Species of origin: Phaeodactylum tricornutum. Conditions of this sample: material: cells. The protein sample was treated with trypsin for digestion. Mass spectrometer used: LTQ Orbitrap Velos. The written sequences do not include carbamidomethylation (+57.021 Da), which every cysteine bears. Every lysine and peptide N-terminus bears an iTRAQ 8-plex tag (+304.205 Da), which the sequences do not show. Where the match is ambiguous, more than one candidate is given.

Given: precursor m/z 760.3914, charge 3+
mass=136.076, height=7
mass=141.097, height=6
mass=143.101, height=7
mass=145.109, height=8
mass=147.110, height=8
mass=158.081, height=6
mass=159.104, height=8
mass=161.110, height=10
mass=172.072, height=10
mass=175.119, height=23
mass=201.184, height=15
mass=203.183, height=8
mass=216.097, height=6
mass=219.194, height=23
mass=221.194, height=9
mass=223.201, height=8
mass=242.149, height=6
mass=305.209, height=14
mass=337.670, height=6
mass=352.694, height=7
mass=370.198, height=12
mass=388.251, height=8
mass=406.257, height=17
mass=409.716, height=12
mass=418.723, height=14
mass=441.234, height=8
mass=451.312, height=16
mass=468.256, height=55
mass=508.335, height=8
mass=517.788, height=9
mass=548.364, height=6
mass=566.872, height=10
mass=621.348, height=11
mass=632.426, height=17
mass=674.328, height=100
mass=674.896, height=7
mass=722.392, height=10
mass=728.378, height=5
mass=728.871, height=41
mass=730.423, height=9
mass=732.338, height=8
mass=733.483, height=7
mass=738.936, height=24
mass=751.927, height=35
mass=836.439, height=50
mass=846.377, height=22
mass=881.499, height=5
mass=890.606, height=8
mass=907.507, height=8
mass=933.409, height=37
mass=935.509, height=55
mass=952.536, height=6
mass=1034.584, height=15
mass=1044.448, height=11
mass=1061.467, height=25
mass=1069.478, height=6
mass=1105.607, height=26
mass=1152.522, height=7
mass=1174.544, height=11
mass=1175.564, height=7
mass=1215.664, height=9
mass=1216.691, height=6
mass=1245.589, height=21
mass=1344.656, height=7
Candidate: TSQTNVVALQSGDPECLR (secure)
Molecular formula: C87[13C]7H159N28[15N]O34S | Monoisotopic mass: 2278.1530 Da | Precursor mass error: -0.3 ppm | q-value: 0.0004 | Protein: arginine--tRNA ligase (PHATRDRAFT_bd552, B7S469) | Protein positions: 197-214 | Observed mass: 2278.152 Da
Peak labels: y1 = 175.119, internal SQ = 216.097, internal LQ = 242.149, y5^2 = 337.670, b1 = 406.257, b3 = 621.348, y5 = 674.328, b4 = 722.392, b5 = 836.439, y7 = 846.377, y8 = 933.409, b6 = 935.509, b7 = 1034.584, y9-17 = 1044.448, y9 = 1061.467, b8 = 1105.607, y10 = 1174.544, y11 = 1245.589, y12 = 1344.656